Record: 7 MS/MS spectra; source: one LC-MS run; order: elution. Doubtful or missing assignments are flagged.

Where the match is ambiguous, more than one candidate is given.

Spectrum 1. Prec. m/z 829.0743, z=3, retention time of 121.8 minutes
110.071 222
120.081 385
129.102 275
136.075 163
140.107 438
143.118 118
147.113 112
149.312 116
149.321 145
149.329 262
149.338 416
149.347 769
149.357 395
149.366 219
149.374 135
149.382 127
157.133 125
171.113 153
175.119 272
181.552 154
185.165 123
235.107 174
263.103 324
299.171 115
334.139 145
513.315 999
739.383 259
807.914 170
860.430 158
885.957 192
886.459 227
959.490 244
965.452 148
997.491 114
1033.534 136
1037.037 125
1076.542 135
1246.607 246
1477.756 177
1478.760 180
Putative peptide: FDASFFGVHPK[+56.0262]QAHTMDPQLR, 0.80
Measured neutral mass: 2484.201 Da
Assigned peaks: 110.071 is H immonium, 120.081 is F immonium, 175.119 is y1, 235.107 is a2, 263.103 is b2, 334.139 is b3, 513.315 is y4, 739.383 is y12++, 807.914 is y13++, 860.430 is y7, 885.957 is y15++, 886.459 is y15++ iso1, 959.490 is y16++, 997.491 is y8, 1076.542 is y18++, 1477.756 is y12, 1478.760 is y12 iso1

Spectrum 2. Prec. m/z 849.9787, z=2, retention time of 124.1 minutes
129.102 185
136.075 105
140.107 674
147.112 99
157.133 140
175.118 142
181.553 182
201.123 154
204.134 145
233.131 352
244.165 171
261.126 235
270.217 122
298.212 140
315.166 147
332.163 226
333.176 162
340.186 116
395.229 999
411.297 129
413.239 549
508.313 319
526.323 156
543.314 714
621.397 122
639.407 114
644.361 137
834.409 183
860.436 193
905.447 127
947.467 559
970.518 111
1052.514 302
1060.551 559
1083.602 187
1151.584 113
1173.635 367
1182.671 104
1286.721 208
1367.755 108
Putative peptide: EVK[+56.0262]LLLSSETPIEGK, 0.90
Measured neutral mass: 1697.943 Da
Assigned peaks: 129.102 is y1-H2O, 147.112 is y1, 201.123 is a2, 204.134 is y2, 270.217 is int K[+56.0262]L-CO, 298.212 is int K[+56.0262]L, 315.166 is y3-H2O, 333.176 is y3, 340.186 is int PIE, 395.229 is b3-H2O, 411.297 is int K[+56.0262]LL, 413.239 is b3, 508.313 is b4-H2O, 526.323 is b4, 543.314 is y5, 621.397 is b5-H2O, 639.407 is b5, 644.361 is y6, 860.436 is y8, 947.467 is y9, 1060.551 is y10, 1173.635 is y11, 1286.721 is y12

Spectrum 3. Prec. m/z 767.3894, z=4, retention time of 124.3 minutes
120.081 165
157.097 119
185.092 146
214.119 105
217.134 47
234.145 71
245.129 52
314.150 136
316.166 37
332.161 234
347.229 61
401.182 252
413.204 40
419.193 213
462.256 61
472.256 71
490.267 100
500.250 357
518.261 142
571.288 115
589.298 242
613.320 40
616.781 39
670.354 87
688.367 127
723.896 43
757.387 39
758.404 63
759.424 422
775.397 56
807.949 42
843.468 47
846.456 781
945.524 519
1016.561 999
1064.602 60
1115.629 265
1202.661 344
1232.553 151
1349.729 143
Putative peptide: LATMMVQGQEYEAGGSVIHPLNLHMK[+56.0262]R, 0.30
Measured neutral mass: 3065.528 Da
Assigned peaks: 757.387 is b7-H2O, 775.397 is b7, 807.949 is y14++, 843.468 is y15++, 1064.602 is y8

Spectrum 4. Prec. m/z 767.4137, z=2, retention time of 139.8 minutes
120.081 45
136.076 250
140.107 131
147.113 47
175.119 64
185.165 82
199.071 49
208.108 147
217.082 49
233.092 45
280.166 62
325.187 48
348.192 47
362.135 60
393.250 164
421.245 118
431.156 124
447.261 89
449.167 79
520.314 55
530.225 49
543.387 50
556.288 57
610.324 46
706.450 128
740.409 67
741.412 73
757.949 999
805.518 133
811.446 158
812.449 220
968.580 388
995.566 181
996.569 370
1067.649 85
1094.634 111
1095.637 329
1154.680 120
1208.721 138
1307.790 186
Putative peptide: ESYSVYVYK[+56.0262]VLK, 0.85
Measured neutral mass: 1532.813 Da
Assigned peaks: 136.076 is Y immonium, 147.113 is y1, 199.071 is b2-H2O, 217.082 is b2, 362.135 is b3-H2O, 447.261 is int VYK[+56.0262], 449.167 is b4-H2O, 543.387 is y4, 610.324 is int YVYK[+56.0262], 706.450 is y5, 805.518 is y6, 968.580 is y7, 1067.649 is y8, 1154.680 is y9

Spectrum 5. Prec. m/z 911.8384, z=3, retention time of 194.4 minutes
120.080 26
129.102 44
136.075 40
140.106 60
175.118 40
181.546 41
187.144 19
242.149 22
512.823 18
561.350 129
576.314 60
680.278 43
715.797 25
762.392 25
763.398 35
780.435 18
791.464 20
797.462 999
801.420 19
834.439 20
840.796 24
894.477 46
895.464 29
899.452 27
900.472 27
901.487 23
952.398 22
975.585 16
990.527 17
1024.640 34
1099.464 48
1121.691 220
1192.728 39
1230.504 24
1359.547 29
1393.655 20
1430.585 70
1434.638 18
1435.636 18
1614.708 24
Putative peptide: TLK[+56.0262]DLKLSYLDVYLIHWPQGFK, 0.15; or TLKDLK[+56.0262]LSYLDVYLIHWPQGFK, 0.15
Measured neutral mass: 2732.493 Da
Assigned peaks, taking the likeliest candidate: 120.080 is F immonium, 129.102 is y1-H2O, 136.075 is Y immonium, 187.144 is a2, 576.314 is y5, 762.392 is y6, 899.452 is y7

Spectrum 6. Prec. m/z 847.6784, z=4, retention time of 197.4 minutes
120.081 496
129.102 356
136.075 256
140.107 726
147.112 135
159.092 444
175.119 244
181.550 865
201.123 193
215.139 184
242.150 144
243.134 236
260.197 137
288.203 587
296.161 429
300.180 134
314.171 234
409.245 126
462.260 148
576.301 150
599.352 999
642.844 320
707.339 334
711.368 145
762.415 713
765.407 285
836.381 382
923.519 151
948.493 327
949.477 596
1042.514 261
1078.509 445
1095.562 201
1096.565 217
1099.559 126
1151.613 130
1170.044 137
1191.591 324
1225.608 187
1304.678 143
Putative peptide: IVKPNGEK[+57.0215]PDEFESGISQALLELEMNSDLK, 0.15; or IVK[+57.0215]PNGEKPDEFESGISQALLELEMNSDLK, 0.15
Measured neutral mass: 3386.684 Da
Assigned peaks, taking the likeliest candidate: 120.081 is F immonium, 129.102 is y1-H2O, 147.112 is y1, 260.197 is y2, 462.260 is y4, 576.301 is y5, 707.339 is y6, 836.381 is y7, 923.519 is b8, 949.477 is y8, 1042.514 is b19++, 1078.509 is y9, 1191.591 is y10, 1304.678 is y11

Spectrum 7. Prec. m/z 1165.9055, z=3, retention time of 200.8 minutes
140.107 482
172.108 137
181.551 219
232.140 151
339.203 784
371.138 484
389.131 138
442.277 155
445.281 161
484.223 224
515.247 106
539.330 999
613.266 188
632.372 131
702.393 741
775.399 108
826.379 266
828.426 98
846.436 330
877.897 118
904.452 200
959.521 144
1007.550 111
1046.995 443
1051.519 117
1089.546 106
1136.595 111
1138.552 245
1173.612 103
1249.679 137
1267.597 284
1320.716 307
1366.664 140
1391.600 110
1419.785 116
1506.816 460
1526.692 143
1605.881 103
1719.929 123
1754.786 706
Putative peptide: FLK[+56.0262]SGDAAIVDMVPGK[+56.0262]PMC[+57.0215]VESFSDYPPLGR, 0.90
Measured neutral mass: 3494.695 Da
Assigned peaks: 232.140 is y2, 339.203 is int PGK[+56.0262], 389.131 is int PMC[+57.0215], 442.277 is y4, 445.281 is b3, 539.330 is y5, 702.393 is y6, 775.399 is b7, 828.426 is b8-H2O, 846.436 is b8, 877.897 is y15++, 904.452 is y8, 959.521 is b9, 1046.995 is y18++, 1051.519 is y9, 1138.552 is y10, 1173.612 is b11, 1267.597 is y11, 1366.664 is y12, 1526.692 is y13, 1754.786 is y15

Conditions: The study's record names Escherichia coli and Homo sapiens. The sample: strain: A549; material: cells; treatment: 4% formaldehyde fixation; dose: 1 mM labeling reagent; time: 30 min labeling; medium: Ham's F-12K with 10% FBS. The sample was digested using trypsin. Instrument: Orbitrap Eclipse; fragmentation: HCD.